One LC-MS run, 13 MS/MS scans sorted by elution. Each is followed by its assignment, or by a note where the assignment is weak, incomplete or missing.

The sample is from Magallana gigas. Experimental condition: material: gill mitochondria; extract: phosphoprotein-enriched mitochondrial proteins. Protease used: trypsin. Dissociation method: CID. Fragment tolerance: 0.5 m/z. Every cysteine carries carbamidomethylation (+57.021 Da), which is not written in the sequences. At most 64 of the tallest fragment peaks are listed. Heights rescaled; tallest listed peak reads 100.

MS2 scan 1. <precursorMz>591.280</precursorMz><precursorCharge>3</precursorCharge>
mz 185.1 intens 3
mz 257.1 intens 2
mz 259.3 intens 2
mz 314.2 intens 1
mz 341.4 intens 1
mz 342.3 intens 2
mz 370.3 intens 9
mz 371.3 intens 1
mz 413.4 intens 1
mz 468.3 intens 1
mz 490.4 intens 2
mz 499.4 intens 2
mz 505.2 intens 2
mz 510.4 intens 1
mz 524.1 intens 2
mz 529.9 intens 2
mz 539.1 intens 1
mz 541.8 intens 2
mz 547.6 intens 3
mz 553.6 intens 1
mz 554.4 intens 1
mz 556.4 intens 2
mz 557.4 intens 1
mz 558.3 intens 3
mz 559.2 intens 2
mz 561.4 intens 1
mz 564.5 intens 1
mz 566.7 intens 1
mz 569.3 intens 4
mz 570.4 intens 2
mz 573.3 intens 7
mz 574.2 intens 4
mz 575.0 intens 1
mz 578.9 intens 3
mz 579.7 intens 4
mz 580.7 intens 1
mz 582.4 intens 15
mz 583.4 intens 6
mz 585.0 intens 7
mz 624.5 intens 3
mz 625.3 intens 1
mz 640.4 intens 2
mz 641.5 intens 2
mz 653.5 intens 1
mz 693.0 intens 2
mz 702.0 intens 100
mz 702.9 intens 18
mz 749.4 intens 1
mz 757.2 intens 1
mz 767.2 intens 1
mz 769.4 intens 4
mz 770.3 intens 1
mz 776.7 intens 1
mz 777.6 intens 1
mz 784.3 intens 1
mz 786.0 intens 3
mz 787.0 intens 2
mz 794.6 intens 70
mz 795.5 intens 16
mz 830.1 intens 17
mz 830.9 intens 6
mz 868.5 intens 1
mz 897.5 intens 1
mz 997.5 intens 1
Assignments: no assignments
Suggested sequence: unknown

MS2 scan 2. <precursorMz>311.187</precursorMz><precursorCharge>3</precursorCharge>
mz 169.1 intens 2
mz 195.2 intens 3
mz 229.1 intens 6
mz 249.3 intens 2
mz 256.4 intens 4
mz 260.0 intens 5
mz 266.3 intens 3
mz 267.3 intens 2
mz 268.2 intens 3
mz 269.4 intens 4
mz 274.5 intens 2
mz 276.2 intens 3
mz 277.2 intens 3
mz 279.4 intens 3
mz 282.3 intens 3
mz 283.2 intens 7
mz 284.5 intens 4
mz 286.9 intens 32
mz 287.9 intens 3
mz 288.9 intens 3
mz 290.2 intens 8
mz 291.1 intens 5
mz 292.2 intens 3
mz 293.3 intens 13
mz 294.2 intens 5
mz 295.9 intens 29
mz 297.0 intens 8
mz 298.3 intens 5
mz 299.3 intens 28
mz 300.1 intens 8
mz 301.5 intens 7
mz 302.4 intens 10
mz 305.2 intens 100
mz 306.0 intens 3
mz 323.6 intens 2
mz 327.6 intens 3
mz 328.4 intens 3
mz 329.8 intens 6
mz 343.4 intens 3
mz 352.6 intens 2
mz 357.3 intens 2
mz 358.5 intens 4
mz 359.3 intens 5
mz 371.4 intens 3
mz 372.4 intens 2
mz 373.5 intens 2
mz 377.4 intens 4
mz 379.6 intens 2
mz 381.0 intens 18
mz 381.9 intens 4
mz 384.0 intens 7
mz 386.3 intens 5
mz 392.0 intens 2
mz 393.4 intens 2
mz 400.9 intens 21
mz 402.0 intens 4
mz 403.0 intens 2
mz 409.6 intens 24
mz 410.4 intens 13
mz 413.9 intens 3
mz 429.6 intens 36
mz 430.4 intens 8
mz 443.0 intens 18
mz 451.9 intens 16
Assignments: no assignments
Suggested sequence: no reliable match

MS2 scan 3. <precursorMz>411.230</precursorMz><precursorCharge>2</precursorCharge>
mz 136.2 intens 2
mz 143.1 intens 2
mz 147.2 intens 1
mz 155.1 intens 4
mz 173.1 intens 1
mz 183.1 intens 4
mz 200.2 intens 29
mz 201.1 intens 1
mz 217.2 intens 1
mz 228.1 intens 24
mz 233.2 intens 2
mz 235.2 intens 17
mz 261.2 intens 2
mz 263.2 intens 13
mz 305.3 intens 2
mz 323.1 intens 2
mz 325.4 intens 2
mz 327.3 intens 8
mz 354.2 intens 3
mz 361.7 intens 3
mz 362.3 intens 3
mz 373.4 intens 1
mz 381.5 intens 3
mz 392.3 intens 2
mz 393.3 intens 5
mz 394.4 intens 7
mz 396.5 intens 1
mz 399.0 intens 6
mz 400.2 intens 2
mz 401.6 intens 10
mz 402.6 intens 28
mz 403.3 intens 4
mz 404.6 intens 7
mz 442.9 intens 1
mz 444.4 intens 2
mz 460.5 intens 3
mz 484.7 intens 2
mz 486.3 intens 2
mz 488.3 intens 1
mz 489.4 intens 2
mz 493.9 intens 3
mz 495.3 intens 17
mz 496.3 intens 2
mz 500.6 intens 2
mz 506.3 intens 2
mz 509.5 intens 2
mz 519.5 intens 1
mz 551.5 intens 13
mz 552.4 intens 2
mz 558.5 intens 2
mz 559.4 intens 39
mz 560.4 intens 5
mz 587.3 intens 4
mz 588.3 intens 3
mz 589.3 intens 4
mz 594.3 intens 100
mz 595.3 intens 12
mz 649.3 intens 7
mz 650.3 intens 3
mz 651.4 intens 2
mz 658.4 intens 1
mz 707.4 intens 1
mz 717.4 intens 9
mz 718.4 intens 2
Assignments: 495.3 (y4); 594.3 (y5 +V); 354.2 (y6++ +L); 228.1 (b2 +NL); 327.3 (b3 +V); 200.2 (a2); 402.6 (prec-H2O++); 496.3 (y4 isotope); 595.3 (y5 isotope)
Suggested sequence: NLVNSFK (weak, 55%)

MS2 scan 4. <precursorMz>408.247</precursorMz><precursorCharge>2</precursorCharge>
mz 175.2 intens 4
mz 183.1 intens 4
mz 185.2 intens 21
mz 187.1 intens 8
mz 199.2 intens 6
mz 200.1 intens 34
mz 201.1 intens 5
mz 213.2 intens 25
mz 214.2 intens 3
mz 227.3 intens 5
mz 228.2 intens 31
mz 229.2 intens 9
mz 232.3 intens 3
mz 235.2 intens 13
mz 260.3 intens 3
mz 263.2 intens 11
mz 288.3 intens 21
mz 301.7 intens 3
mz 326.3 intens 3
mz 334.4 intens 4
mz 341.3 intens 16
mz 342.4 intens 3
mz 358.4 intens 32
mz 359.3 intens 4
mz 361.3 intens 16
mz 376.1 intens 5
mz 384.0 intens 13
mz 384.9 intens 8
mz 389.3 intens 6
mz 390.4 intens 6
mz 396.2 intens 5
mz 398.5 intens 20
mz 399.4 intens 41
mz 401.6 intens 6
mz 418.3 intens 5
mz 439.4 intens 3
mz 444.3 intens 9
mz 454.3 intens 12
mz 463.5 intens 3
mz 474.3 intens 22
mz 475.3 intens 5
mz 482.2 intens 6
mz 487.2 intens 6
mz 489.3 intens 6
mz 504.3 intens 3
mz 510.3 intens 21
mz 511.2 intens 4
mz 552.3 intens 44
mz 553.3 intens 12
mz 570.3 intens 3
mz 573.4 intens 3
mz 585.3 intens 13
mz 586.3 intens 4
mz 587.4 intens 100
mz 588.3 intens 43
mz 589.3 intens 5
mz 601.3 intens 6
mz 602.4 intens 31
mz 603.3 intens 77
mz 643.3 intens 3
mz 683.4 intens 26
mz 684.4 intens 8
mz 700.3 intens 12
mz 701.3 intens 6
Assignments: no assignments
Suggested sequence: unknown

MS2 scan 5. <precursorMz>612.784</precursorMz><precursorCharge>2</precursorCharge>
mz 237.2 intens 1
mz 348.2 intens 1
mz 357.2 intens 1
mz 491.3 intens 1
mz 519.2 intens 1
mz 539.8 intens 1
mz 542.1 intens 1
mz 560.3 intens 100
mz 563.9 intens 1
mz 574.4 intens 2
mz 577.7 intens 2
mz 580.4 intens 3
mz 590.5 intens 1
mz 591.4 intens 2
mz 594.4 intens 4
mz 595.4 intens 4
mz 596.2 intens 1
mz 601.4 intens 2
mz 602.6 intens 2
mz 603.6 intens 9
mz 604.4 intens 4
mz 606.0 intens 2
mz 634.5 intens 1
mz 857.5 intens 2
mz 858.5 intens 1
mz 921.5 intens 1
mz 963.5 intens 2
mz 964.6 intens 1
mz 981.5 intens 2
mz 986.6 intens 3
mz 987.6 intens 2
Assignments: no assignments
Suggested sequence: no confident match

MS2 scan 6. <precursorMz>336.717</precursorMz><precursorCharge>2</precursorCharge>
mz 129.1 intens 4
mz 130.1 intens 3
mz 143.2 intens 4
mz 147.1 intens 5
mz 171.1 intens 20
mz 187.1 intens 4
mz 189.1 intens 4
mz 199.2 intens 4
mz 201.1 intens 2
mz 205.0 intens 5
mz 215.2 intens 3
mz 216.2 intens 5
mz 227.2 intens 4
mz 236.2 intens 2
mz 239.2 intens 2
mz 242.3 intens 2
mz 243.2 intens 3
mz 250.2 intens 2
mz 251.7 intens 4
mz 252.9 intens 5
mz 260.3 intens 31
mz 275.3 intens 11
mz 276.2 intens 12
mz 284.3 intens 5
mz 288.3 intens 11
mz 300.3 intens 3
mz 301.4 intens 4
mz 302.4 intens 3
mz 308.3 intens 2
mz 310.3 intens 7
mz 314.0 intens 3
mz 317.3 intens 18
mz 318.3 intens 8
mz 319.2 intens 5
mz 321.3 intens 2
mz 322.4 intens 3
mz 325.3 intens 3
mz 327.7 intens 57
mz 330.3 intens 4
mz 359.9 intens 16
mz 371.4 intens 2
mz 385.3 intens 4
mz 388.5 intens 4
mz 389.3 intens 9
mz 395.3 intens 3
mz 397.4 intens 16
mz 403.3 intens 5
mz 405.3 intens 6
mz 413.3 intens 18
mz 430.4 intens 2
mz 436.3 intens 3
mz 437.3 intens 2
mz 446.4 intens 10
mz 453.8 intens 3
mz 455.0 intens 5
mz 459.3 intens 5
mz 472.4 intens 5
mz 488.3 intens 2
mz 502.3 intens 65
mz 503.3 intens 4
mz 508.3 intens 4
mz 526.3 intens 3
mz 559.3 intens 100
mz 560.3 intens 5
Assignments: no assignments
Suggested sequence: none found

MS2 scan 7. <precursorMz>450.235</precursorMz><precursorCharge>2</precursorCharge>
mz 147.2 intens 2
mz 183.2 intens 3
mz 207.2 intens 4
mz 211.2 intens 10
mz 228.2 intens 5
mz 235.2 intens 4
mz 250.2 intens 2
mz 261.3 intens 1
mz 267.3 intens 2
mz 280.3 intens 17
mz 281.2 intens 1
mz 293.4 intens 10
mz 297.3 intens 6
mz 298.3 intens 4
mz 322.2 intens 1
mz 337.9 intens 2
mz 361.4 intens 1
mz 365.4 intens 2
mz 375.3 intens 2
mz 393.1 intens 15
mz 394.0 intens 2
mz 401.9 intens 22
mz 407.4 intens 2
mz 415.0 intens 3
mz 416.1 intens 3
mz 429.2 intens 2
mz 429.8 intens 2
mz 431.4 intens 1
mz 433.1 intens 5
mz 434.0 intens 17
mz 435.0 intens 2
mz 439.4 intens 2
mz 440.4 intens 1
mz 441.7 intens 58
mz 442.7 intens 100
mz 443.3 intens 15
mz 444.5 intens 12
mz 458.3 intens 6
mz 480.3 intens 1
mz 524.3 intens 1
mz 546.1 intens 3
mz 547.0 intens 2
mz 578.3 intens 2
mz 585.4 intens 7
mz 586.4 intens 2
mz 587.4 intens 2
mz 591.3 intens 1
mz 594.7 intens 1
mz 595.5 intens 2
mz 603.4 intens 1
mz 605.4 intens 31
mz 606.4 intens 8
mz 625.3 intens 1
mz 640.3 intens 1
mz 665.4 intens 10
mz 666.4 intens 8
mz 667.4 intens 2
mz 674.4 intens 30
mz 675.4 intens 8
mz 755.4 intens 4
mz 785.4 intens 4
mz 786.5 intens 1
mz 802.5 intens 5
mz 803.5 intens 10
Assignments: no assignments
Suggested sequence: unknown

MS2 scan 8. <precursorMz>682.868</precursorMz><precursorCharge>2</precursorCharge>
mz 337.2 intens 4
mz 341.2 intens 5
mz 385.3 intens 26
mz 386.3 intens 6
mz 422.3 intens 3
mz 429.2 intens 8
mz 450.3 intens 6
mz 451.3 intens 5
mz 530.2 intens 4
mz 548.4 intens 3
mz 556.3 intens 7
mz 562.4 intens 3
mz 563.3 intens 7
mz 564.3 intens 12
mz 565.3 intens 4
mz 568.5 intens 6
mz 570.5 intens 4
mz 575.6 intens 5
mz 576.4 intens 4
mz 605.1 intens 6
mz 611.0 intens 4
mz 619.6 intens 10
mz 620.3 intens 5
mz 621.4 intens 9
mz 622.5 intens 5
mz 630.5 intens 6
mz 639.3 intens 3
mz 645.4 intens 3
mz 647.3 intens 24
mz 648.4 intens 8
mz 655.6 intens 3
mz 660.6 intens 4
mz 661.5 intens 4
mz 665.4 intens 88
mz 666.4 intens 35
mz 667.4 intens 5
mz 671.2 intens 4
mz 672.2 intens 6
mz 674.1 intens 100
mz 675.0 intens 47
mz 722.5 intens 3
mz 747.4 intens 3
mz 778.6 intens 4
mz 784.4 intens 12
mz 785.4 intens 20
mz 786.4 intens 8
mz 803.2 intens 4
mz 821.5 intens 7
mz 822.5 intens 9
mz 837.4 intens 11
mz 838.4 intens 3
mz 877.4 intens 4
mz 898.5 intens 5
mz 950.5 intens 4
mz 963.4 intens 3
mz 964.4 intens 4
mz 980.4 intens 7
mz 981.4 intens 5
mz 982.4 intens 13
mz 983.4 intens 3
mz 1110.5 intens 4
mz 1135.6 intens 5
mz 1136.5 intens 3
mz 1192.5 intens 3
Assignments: no assignments
Suggested sequence: unknown

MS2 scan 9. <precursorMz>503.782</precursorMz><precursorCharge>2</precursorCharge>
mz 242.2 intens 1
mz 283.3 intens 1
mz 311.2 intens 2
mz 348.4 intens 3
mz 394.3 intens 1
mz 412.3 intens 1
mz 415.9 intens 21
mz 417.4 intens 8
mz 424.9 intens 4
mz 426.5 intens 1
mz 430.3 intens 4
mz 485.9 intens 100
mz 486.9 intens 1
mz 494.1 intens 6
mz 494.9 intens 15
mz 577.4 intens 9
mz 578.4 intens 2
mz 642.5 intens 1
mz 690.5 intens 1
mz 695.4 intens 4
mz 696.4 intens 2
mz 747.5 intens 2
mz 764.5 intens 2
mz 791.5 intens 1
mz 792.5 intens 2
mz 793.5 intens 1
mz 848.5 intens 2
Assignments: 577.4 (y5); 747.5 (y7 +GL); 848.5 (y8 +T); 424.9 (y8++); 430.3 (b5); 415.9 (y8-H2O++); 494.9 (prec-H2O++); 578.4 (y5 isotope)
Suggested sequence: ASTGLPSFVK (strong, 90%)
Calculated mass: 1005.5495 Da | Matched intensity: 29% | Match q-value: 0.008

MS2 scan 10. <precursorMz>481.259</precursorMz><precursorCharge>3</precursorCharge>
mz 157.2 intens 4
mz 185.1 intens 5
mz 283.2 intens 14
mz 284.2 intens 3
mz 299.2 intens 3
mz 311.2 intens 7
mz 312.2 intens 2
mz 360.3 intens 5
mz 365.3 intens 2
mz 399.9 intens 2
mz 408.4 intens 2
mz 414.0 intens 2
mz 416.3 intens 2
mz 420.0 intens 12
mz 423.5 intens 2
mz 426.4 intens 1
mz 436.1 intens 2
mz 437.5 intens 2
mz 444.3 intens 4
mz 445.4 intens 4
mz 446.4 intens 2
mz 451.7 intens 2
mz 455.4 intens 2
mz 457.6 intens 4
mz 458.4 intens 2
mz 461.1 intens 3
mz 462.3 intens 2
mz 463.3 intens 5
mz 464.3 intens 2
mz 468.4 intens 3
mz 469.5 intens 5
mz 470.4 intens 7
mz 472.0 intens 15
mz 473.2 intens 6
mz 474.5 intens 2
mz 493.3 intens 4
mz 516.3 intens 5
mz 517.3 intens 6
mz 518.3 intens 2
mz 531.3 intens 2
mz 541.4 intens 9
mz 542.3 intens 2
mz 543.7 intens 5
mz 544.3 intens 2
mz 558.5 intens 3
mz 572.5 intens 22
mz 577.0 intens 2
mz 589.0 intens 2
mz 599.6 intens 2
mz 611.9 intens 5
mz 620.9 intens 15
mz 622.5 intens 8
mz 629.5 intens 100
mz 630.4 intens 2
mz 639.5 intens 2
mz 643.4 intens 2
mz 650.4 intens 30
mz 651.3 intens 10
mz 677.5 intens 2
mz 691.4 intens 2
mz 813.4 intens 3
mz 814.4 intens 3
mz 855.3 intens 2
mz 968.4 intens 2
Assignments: 470.4 (y8++); 543.7 (y9++ +F); 572.5 (y10++ +G); 629.5 (y11++ +N); 185.1 (b2 +AL); 299.2 (b3 +N); 157.2 (a2); 420.0 (y7++ or y11+++)
Suggested sequence: ALNGFTPLHIACK (strong, 90%)
Calculated mass: 1440.7548 Da | Matched intensity: 40% | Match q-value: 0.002

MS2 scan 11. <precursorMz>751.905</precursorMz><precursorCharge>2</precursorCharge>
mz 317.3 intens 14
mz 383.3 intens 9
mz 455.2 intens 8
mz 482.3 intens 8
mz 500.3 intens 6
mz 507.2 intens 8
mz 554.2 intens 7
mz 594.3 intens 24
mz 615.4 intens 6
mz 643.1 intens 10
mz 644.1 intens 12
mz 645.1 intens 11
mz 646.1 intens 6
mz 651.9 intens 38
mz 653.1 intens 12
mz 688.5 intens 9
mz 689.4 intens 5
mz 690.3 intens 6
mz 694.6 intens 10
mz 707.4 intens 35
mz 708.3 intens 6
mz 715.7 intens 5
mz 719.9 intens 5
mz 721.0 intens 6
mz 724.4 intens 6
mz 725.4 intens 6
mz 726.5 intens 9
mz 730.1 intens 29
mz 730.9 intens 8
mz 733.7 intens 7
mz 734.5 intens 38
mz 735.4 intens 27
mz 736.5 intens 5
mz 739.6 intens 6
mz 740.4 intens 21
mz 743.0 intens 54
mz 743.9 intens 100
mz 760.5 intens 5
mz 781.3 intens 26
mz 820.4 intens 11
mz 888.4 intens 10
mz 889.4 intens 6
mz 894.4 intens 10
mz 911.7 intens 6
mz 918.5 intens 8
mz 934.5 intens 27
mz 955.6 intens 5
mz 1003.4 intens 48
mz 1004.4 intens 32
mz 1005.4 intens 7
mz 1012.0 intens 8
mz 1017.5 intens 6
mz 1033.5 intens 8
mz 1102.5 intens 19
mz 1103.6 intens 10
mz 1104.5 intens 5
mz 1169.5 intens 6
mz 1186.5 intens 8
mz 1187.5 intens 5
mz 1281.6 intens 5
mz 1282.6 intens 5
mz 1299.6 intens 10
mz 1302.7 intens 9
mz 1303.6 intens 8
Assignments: no assignments
Suggested sequence: not identified

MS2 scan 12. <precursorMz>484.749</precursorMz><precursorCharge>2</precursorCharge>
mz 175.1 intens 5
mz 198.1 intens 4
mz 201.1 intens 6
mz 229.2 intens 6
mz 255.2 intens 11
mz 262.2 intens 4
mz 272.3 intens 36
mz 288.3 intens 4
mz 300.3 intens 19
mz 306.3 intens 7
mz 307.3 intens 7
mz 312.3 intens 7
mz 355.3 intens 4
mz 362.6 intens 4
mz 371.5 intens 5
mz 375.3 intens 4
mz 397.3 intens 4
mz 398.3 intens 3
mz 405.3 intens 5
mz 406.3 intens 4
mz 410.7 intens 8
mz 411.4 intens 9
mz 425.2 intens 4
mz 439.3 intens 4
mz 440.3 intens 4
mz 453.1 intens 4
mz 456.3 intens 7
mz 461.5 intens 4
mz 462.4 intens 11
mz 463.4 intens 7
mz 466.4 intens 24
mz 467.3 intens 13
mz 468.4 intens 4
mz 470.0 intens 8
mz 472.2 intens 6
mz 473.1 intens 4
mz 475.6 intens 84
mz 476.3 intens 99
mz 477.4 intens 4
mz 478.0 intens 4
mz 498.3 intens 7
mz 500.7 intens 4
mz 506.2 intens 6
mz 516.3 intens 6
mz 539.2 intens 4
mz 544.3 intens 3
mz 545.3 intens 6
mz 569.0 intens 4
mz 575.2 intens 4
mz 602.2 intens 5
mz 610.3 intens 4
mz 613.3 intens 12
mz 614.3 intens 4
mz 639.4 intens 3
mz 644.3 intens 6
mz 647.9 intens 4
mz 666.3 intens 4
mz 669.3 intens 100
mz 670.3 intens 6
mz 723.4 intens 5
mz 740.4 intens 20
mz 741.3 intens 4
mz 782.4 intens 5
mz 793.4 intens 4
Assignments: 262.2 (y2 +DK); 506.2 (y4 +FP); 669.3 (y5 +Y); 782.4 (y6 +I); 300.3 (b2 +WI); 610.3 (b4 +YF); 272.3 (a2); 475.6 (prec-H2O++); 670.3 (y5 isotope)
Suggested sequence: WIYFPDK (very weak, 25%)

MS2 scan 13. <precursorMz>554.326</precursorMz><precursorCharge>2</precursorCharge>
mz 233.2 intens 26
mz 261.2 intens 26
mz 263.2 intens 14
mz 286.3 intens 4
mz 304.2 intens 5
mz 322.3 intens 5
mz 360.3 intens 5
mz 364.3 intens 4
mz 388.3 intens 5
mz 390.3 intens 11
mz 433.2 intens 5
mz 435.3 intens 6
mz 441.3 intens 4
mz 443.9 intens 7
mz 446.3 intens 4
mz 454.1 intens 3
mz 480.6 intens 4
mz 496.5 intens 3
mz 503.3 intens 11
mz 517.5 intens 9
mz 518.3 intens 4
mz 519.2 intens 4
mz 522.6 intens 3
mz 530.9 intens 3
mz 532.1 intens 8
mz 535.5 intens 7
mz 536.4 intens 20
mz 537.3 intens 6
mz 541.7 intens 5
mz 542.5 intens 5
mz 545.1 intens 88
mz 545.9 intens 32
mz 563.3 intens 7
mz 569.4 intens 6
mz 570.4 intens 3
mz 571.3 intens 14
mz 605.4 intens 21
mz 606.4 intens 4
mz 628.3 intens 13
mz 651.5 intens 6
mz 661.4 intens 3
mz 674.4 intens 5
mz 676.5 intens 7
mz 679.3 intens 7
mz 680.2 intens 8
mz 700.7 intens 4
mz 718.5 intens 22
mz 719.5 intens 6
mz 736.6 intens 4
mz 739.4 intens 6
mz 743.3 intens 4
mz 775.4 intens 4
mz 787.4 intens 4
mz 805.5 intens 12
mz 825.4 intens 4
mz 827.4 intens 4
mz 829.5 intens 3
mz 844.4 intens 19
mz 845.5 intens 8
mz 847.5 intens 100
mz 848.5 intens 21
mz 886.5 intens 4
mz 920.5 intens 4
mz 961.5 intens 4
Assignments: 605.4 (y5); 718.5 (y6 +L); 847.5 (y7 +E); 261.2 (b2 +FL); 390.3 (b3 +E); 503.3 (b4 +L); 961.5 (b8); 829.5 (y7-H2O); 844.4 (b7-H2O); 233.2 (a2); 545.1 (prec-H2O++); 606.4 (y5 isotope); 719.5 (y6 isotope); 845.5 (b7-H2O isotope); 848.5 (y7 isotope)
Suggested sequence: FLELPYVVK (moderate, 80%)